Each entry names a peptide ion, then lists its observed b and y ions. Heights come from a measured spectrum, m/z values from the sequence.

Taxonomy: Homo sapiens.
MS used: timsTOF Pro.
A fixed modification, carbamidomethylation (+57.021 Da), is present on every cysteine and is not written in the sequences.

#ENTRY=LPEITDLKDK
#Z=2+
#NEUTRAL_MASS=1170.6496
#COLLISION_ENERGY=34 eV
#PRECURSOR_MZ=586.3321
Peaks
211.144(84) [b2]
340.187(60) [b3]
503.319(95) [y4]
618.346(80) [y5]
669.345(42) [b6]
719.393(81) [y6]
782.429(100) [b7]
832.477(19) [y7]
910.524(94) [b8]
961.520(89) [y8]
1058.573(79) [y9]

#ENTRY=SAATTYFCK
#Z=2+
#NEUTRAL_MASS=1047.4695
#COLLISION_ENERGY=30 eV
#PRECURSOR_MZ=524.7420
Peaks
307.143(78) [y2]
454.212(57) [y3]
617.275(62) [y4]
718.323(72) [y5]
819.371(7) [y6]
890.408(100) [y7]

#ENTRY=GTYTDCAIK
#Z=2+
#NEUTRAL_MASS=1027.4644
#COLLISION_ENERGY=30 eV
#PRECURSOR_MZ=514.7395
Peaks
260.197(13) [y2]
331.234(4) [y3]
423.187(3) [b4]
491.265(38) [y4]
538.214(6) [b5]
606.292(45) [y5]
698.245(3) [b6]
707.339(100) [y6]
769.282(2) [b7]
870.403(82) [y7]
882.366(4) [b8]

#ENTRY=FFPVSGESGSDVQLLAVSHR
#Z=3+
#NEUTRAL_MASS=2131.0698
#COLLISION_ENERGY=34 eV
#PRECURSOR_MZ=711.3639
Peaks
285.161(22) [y5^2+]
312.178(24) [y2]
392.197(23) [b3]
398.245(12) [y7^2+]
399.210(32) [y3]
498.278(25) [y4]
569.315(15) [y5]
569.322(24) [y10^2+]
635.319(34) [b6]
641.349(37) [y12^2+]
682.399(100) [y6]
684.865(30) [y13^2+]
749.386(21) [y14^2+]
764.361(28) [b7]
777.897(30) [y15^2+]
795.484(18) [y7]
821.413(31) [y16^2+]
870.947(29) [y17^2+]
919.474(50) [y18^2+]
923.542(30) [y8]
1022.611(21) [y9]
1281.691(20) [y12]
1368.723(7) [y13]
1497.766(10) [y14]

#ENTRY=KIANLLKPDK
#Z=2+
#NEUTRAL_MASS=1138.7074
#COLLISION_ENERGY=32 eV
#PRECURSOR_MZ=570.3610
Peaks
262.140(64) [y2]
313.223(5) [b3]
359.193(56) [y3]
427.266(59) [b4]
487.287(26) [y4]
540.350(38) [b5]
600.372(52) [y5]
653.434(60) [b6]
781.529(44) [b7]
898.536(100) [y8]
993.609(39) [b9]
1011.620(30) [y9]

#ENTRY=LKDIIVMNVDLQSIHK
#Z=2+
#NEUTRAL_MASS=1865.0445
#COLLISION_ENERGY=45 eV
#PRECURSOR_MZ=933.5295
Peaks
284.172(74) [y2]
357.213(57) [b3]
397.256(53) [y3]
470.297(40) [b4]
484.288(60) [y4]
583.381(100) [b5]
612.346(46) [y5]
682.450(31) [b6]
725.430(66) [y6]
813.490(32) [b7]
840.457(34) [y7]
939.526(62) [y8]
1026.602(23) [b9]
1053.569(32) [y9]
1141.629(29) [b10]
1184.609(29) [y10]
1283.678(40) [y11]
1382.771(6) [b12]
1396.762(11) [y12]

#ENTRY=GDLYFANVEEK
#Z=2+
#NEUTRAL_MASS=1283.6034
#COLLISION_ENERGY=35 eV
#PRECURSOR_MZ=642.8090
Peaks
286.140(26) [b3]
405.198(55) [y3]
504.266(46) [y4]
618.309(33) [y5]
689.346(40) [y6]
836.415(100) [y7]
999.478(45) [y8]

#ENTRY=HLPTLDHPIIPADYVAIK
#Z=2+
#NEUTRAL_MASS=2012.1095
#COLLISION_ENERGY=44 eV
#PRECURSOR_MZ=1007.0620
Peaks
331.234(10) [y3]
814.421(74) [b7]
876.483(100) [y8]
1137.641(75) [b10]
1199.703(49) [y11]
1336.762(67) [y12]

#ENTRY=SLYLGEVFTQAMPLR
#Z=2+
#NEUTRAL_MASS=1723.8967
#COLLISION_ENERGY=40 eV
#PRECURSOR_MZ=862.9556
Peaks
364.187(95) [b3]
385.256(71) [y3]
477.271(59) [b4]
516.296(27) [y4]
534.292(100) [b5]
587.333(84) [y5]
663.335(8) [b6]
715.392(30) [y6]
762.403(42) [b7]
816.440(63) [y7]
963.508(65) [y8]
1010.519(50) [b9]
1062.576(35) [y9]
1138.578(21) [b10]
1191.619(55) [y10]
1209.615(17) [b11]
1248.641(55) [y11]

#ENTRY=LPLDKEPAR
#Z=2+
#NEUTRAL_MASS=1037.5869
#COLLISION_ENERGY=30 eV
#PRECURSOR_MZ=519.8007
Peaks
343.209(31) [y3]
439.255(23) [b4]
472.251(100) [y4]
567.350(32) [b5]
600.346(38) [y5]
715.373(65) [y6]
828.457(62) [y7]
925.510(70) [y8]

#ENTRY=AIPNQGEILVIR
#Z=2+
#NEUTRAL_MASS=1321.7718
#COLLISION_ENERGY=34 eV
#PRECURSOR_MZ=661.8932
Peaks
288.203(77) [y2]
387.271(57) [y3]
500.355(100) [y4]
613.440(44) [y5]
742.482(35) [y6]
799.504(100) [y7]
823.431(28) [b8]
927.562(43) [y8]
1041.605(33) [y9]
1138.658(23) [y10]